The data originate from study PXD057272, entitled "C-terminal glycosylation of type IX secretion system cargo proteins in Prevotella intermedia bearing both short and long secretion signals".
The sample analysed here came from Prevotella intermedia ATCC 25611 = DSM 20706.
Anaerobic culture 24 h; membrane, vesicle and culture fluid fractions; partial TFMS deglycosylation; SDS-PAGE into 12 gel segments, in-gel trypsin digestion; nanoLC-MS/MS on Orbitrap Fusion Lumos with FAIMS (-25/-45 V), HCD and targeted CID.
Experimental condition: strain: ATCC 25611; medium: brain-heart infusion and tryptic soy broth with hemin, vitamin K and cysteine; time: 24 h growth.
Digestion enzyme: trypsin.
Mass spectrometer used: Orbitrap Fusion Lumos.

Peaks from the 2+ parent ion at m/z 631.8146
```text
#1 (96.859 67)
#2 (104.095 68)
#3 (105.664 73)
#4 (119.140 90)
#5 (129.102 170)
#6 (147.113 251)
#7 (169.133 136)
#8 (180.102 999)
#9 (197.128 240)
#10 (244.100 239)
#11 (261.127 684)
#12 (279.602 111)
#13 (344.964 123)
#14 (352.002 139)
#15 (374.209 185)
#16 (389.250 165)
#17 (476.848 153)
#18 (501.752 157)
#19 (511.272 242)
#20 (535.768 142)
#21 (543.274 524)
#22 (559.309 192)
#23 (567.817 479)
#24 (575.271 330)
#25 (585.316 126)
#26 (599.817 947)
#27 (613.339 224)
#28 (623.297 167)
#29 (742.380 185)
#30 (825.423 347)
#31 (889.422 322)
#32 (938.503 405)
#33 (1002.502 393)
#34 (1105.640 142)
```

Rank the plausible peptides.
IM(+15.99)LM(+15.99)ESHNKK - 99%

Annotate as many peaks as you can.
m/z 129.102: y1-H2O
m/z 147.113: y1
m/z 197.128: b2-CH4SO
m/z 261.127: b2
m/z 374.209: b3
m/z 389.250: y3
m/z 501.752: y8++
m/z 543.274: y9-CH4SO++
m/z 575.271: y9++
m/z 599.817: precursor-CH4SO++
m/z 613.339: y5
m/z 623.297: precursor-NH3++
m/z 742.380: y6
m/z 825.423: y7-CH4SO
m/z 889.422: y7
m/z 938.503: y8-CH4SO
m/z 1002.502: y8

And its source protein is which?
Uncharacterized protein (CTI16_00195, A0AAJ3RGZ3), residues 218 to 227; number of other genes with the same peptide: 4.

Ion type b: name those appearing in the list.
b2 and b3.

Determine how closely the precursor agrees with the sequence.
With a calculated m/z of 631.8152, the error comes to -1.0 ppm.